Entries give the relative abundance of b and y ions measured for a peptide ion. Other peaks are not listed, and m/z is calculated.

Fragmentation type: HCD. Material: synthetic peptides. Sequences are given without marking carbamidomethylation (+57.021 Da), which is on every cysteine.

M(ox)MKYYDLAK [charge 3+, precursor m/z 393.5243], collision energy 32
[
147.11[100] y(1)
166.12[3] y(3)++
218.15[80] y(2)
305.17[3] y(5)++
331.23[39] y(3)
407.18[4] b(3)
446.26[52] y(4)
450.74[3] y(7)++
570.24[14] b(4)
609.32[19] y(5)
772.39[15] y(6)
848.33[3] b(6)
900.48[2] y(7)
]

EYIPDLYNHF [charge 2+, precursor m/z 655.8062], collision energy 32
[
166.09[9] y(1)
293.11[87] b(2)
303.15[25] y(2)
406.20[3] b(3)
417.19[19] y(3)
453.21[32] y(7)++
509.75[1] y(8)++
580.25[13] y(4)
693.34[23] y(5)
808.36[18] y(6)
905.42[100] y(7)
1018.50[6] y(8)
]

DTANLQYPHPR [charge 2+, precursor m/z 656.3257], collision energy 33
[
175.12[10] y(1)
217.08[26] b(2)
272.17[53] y(2)
288.12[9] b(3)
402.16[23] b(4)
409.23[9] y(3)
506.28[100] y(4)
515.25[23] b(5)
548.29[4] y(9)++
598.81[2] y(10)++
643.30[4] b(6)
669.35[81] y(5)
797.41[81] y(6)
806.37[3] b(7)
910.49[41] y(7)
1024.53[33] y(8)
1040.48[3] b(9)
1095.57[16] y(9)
]

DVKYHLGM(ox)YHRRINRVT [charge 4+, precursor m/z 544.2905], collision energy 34
[
110.07[15] imm(H)
120.07[13] y(1)
215.10[11] b(2)
322.16[2] b(5)++
343.20[1] b(3)
351.21[1] y(8)+++
379.74[2] y(6)++
405.57[2] y(9)+++
457.79[1] y(7)++
473.59[7] y(11)+++
506.26[10] b(4)
511.28[19] y(12)+++
524.93[1] b(12)+++
556.97[58] y(13)+++
600.64[1] b(14)+++
602.36[3] y(5)
607.85[2] y(9)++
611.32[100] y(14)+++
643.32[5] b(5)
654.02[60] y(15)+++
681.36[2] y(10)++
709.88[4] y(11)++
766.42[4] y(12)++
834.95[1] y(13)++
]